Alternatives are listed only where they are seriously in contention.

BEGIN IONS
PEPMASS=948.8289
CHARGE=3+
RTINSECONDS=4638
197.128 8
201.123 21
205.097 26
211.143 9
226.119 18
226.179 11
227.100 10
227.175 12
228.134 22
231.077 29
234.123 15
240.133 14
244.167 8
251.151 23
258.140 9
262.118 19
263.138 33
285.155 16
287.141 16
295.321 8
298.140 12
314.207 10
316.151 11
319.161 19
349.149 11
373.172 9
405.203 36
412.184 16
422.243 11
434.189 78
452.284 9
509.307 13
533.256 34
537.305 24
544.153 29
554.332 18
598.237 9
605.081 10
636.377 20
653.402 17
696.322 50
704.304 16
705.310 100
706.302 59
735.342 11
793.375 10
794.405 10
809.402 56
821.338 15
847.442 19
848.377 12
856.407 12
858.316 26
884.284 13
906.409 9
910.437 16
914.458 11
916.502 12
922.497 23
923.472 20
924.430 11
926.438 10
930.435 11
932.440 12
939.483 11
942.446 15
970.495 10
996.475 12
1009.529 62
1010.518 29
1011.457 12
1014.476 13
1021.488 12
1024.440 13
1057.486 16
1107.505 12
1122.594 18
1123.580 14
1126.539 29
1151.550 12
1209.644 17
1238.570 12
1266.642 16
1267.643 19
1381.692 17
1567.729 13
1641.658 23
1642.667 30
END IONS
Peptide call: GLNLGVVQISPQADAN(+0.98)GSLSILYVN(+0.98)GDK
Confidence in the match: 90%
Modified residues: deamidation on N16 and deamidation on N25
Calculated monoisotopic mass: 2843.4553 Da
Precursor error: +3.4 ppm
Share of listed intensity explained: 35%
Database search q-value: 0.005
Neutral mass: 2843.465 Da
Order taken from the database: G1-N3, L4-V6, Q8-S10, P11-A13, D14-A15, G26-K28
Fragment matches: 319.161 = y3+, 434.189 = y4+, 533.256 = y5+, 696.322 = y6+, 809.402 = y7+, 405.203 = y7++, 922.497 = y8+, 1009.529 = y9+, 1122.594 = y10+, 1209.644 = y11+, 1266.642 = y12+, 1381.692 = y13+, 1567.729 = y15+, 932.440 = y18++, 285.155 = b3+, 554.332 = b6+, 653.402 = b7+, 537.305 = b6-NH3+, 636.377 = b7-NH3+, 314.207 = internal LSI, 373.172 = internal N(+0.98)GSL, 412.184 = internal PQAD, 1267.643 = y12+ 13C

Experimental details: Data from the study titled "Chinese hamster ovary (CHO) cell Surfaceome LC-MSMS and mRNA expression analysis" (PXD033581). The sample was obtained from Cricetulus griseus. Conditions of this sample: strain: CHO cells; material: cells; extract: cell surface capture N-glycopeptides (biotin hydrazide, streptavidin, PNGaseF release). Cleavage enzyme: trypsin. Spectra from Q Exactive HF-X.